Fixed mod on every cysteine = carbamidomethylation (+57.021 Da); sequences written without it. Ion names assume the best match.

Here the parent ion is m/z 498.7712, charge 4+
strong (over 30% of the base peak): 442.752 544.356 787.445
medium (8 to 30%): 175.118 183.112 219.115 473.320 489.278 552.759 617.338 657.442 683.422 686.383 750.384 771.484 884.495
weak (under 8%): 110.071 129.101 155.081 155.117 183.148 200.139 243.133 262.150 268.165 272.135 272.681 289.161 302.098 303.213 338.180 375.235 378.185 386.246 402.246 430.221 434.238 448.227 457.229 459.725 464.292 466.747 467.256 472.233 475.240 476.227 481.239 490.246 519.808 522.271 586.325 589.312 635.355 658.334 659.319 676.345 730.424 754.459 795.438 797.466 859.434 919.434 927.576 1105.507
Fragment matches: 175.12: y1 +R; 303.21: y2 +K; 473.32: y4 +GI; 544.36: y5 +A; 272.68: y5^2; 657.44: y6 +L; 771.48: y7 +N; 386.25: y7^2; 927.58: y9 +GV; 464.29: y9^2; 586.33: y11^2 +DE; 754.46: y7-NH3; 519.81: y10-H2O^2; 338.18: b3-H2O; 475.24: b4-H2O; 476.23: b4-NH3; 589.31: b5-NH3; 676.35: b6-NH3; 919.43: b8-NH3; 459.73: b8-H2O^2; 552.76: b10-H2O^2; 659.32: b12-H2O^2; 200.14: a2; 302.10: int(DEG); 110.07: imm H
Plausible peptides: {"QVQHLSQDEGVNLAGIKR": 0.90}
PTMs: none
Formula: C84H142N28O28
Theoretical neutral mass: 1991.0548 Da
Precursor mass error: +0.4 ppm
Share of listed intensity explained: 35%
Bonds covered: 8 of 17
Protein match: Probable heat shock protein transcriptional repressor HspR (MerR family) (hspR, O06302)
Position in protein: 60-77
Neutral mass: 1991.056 Da
Likely interfering peptide: LPGLQSVQR [z=2] - 268.17: b3; 402.25: y3; 489.28: y4; 617.34: y5; 730.42: y6; 787.45: y7; 884.50: y8

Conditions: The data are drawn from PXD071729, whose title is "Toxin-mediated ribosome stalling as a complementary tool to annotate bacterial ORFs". Material from Mycobacterium tuberculosis H37Rv was analysed. Proteins were digested with trypsin. The instrument in this experiment was Orbitrap Eclipse.